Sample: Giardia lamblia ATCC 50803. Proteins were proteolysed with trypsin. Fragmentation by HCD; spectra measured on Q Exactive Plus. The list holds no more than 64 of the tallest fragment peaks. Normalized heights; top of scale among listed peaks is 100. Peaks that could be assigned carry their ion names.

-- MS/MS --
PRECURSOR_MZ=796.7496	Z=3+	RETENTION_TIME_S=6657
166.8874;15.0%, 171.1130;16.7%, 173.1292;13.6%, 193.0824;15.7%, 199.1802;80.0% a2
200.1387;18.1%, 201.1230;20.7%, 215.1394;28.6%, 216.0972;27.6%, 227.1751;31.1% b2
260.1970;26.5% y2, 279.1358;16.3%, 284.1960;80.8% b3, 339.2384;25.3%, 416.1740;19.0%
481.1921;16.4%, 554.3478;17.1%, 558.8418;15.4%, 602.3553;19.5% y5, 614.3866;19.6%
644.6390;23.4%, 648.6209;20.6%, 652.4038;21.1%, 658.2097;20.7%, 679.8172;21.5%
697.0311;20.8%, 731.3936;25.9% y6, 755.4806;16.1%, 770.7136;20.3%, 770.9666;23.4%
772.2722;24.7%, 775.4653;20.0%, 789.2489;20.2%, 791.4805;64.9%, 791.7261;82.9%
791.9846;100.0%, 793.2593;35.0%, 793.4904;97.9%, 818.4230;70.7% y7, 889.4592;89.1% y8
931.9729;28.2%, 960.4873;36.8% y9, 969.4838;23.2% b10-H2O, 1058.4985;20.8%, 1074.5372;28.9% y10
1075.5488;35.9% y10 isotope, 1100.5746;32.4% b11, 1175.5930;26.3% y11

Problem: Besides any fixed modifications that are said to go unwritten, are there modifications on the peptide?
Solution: No, none to report.

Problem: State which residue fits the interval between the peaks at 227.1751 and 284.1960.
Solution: A difference of 57.0209 is observed; it matches glycine (G), residue mass 57.0215.

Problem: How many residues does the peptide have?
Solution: It contains 23 residues.

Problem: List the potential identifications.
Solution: LIGMPEGTTSILTNAASELNDIK (0.99)